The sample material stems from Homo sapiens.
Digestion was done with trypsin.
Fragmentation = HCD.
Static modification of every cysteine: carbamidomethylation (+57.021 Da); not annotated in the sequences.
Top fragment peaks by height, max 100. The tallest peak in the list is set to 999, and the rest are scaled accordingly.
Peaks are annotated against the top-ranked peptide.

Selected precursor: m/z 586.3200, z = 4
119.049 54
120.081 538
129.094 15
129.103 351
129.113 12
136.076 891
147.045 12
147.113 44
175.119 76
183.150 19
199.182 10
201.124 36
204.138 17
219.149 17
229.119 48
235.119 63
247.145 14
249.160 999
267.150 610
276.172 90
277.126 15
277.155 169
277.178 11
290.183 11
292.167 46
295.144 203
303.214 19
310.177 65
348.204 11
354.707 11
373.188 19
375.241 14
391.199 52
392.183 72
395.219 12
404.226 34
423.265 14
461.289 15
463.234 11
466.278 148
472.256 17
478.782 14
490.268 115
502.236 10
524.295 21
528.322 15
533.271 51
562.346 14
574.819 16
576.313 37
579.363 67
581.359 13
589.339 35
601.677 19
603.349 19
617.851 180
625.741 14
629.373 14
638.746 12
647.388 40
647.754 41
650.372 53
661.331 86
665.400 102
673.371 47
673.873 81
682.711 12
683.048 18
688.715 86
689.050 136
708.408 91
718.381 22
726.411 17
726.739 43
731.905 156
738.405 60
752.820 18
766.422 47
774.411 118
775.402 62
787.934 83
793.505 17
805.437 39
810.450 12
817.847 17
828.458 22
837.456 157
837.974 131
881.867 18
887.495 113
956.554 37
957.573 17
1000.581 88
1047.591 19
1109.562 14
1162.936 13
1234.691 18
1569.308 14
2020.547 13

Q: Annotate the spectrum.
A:
147.113,y1 +K
310.177,y2 +Y
423.265,y3 +I
665.400,y6 +GGK
793.505,y7 +K
956.554,y8 +Y
478.782,y8(2+)
528.322,y9(2+) +V
673.873,y12(2+) +GSF
738.405,y13(2+) +E
277.155,b2 +YL
392.183,b3 +D
766.422,b6 +FKV
129.103,y1-H2O
292.167,y2-H2O
249.160,a2
201.124,internal VT
219.149,internal FV-CO
229.119,internal LD
247.145,internal FV
276.172,internal FK
375.241,internal FKV
391.199,internal DFK
490.268,internal DFKV
120.081,imm. F
136.076,imm. Y

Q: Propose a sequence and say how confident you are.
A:
#1 YLDFKVTEGSFVYKGGKIYK | 0.99
Looks chimeric with: FFVEPHLILQEQTR, 3+, precursor 586.32. Ions: y1 175.119, b2 295.144, y3 404.226, y4 533.271, y5 661.331, y6 774.411, y7 887.495, y8 1000.581, y10 1234.691